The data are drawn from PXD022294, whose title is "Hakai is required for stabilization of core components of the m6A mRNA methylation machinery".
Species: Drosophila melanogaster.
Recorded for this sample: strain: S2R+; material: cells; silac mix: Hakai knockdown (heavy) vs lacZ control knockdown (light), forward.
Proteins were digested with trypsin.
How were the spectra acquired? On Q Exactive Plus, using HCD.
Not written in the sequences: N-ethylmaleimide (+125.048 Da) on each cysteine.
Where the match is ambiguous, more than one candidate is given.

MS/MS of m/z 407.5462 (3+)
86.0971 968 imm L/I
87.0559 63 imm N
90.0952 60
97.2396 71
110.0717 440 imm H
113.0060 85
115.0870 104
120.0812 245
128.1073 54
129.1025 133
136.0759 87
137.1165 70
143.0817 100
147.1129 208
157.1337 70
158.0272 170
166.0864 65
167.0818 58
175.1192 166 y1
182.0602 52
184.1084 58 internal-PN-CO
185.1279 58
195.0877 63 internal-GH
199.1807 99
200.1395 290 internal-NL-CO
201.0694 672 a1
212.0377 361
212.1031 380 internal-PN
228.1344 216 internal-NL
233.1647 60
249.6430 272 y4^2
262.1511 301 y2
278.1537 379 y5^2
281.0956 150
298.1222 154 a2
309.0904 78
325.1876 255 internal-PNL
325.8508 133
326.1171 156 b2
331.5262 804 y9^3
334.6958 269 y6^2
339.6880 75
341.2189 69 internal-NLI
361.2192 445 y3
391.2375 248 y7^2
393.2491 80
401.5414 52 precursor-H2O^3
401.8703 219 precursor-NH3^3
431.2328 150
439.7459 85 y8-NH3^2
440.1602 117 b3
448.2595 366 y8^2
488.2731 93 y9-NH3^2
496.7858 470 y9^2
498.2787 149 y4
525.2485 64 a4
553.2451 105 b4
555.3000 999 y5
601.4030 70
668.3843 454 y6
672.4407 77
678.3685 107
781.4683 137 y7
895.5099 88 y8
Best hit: CPNLIGHVSR
Certainty: secure
Molecular formula: C52H85N17O15S; Monoisotopic mass: 1219.6132 Da; Precursor error: +2.9 ppm; Cleavages seen: 9 of 9; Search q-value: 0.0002; Residues whose order the peaks leave open: none